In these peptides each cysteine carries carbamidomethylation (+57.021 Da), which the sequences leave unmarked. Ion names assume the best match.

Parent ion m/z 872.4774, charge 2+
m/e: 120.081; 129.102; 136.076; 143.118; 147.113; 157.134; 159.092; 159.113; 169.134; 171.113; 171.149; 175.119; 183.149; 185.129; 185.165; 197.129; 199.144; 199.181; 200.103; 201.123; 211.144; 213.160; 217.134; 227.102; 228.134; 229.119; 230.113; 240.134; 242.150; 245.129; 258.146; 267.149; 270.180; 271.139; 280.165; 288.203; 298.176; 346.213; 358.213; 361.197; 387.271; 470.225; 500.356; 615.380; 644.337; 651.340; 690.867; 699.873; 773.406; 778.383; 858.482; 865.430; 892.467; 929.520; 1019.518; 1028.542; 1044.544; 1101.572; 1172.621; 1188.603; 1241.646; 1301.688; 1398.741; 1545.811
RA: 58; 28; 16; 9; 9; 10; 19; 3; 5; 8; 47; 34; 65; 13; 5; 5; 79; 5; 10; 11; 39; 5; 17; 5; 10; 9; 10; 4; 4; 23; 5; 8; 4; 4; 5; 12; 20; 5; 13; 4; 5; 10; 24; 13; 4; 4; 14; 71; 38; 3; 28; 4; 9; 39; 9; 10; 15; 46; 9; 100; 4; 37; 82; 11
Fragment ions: y1 (175.119); y2 (288.203); y3 (387.271); y4 (500.356); y5 (615.380); y7 (858.482); y8 (929.520); y9 (1044.544); y10 (1101.572); y11 (1188.603); y12 (1301.688); y12(2+) (651.340); y13 (1398.741); y13(2+) (699.873); y14 (1545.811); y14(2+) (773.406); b2 (199.144); b3 (346.213); y13-18(2+) (690.867); a2 (171.149); int. PL-28 (183.149); int. LV-28 (185.165); int. LS (201.123); int. PL (211.144); int. LV (213.160); int. FP-28 (217.134); int. DL (229.119); int. LSG-18 (240.134); int. FP (245.129); int. LSG (258.146); int. PLS-18 (280.165); int. PLS (298.176); int. FPL (358.213); int. PLSGD (470.225); imm. F (120.081); imm. W (159.092)
Rank 1: VVFPLSGDAGWDLVLR
Certainty: 0.99
Mods: none | Theoretical neutral mass: 1742.9356 Da | Precursor error: +2.7 ppm | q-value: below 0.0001 | Protein match: Uncharacterized protein (MXAN_4181, Q1D4R7) | Location: 489-504 | Taxon: Myxococcus xanthus

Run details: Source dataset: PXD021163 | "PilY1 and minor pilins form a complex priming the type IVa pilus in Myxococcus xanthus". The sample under study is from Myxococcus xanthus DK 1622. Conditions of this sample: strain: DK1622 derivative. Protein cleavage by trypsin. The data come from Q Exactive.